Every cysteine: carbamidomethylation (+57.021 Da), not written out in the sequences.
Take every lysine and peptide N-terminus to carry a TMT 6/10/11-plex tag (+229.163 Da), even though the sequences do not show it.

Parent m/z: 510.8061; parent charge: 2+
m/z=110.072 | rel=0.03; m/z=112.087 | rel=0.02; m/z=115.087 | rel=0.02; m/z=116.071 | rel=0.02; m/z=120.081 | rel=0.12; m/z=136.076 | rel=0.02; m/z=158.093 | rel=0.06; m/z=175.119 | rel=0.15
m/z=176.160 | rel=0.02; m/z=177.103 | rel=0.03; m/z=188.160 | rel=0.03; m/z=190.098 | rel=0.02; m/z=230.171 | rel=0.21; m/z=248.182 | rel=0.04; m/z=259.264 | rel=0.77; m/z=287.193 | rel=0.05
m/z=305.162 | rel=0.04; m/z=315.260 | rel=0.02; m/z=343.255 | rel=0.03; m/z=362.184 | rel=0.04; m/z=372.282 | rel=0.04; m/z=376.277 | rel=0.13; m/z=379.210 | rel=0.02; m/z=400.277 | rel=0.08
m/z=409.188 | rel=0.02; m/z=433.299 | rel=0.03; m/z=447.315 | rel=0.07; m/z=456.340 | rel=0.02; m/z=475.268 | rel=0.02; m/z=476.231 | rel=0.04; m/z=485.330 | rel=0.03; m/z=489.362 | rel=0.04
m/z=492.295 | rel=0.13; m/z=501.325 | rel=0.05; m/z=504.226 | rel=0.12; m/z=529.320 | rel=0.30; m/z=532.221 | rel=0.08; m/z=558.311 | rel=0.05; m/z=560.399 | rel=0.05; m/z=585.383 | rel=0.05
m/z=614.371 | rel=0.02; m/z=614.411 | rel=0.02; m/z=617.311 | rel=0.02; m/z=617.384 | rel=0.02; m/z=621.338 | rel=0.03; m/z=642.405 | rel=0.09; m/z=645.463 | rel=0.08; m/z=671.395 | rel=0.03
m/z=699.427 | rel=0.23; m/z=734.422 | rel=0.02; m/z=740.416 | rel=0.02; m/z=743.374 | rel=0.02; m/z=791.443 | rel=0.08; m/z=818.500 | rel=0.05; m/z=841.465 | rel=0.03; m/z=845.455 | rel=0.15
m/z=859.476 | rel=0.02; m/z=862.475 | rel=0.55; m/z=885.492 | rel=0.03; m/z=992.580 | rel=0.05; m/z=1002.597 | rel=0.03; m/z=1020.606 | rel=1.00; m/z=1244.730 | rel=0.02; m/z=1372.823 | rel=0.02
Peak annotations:
1020.606 parent
529.320 b3
699.427 b5
230.171 intact tag
175.119 y1
492.295 y4
120.081 F immonium
642.405 b4
400.277 b2
158.093 y1-NH3
501.325 a3
287.193 b1
362.184 y3-NH3
372.282 a2
305.162 y2-NH3
621.338 y5
475.268 y4-NH3
734.422 y6
614.411 a4
379.210 y3
112.087 R-NH3 immonium
Assignment: GIEIGFR (0.99)
Modified residues: only the fixed ones
Chemical formula: C44[13C]4H78N11[15N]O12
Monoisotopic mass: 1019.5967 Da
Precursor mass error: +1.0 ppm
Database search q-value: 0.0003
Source protein: N-acetyldiaminopimelate deacetylase (ykuR, O34916)
Organism: Bacillus subtilis
Precursor neutral mass: 1019.598 Da
Likely interfering peptide: VNDIVDLRK, charge 3, m/z 510.65; its peaks: y1 376.277, b3 558.311, y3 645.463, b4 671.395, b6 885.492

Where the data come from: Organism of origin: Bacillus subtilis PY79. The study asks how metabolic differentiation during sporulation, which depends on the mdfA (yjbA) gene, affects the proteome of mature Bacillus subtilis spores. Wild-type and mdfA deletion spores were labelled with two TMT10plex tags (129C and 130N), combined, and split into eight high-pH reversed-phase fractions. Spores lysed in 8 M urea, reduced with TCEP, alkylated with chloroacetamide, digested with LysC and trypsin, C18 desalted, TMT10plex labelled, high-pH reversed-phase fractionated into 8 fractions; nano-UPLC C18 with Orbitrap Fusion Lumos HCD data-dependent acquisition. The sample: strain: PY79; material: mature spores; extract: high pH reversed-phase peptide fraction; fraction: 5. Cleavage enzyme: trypsin.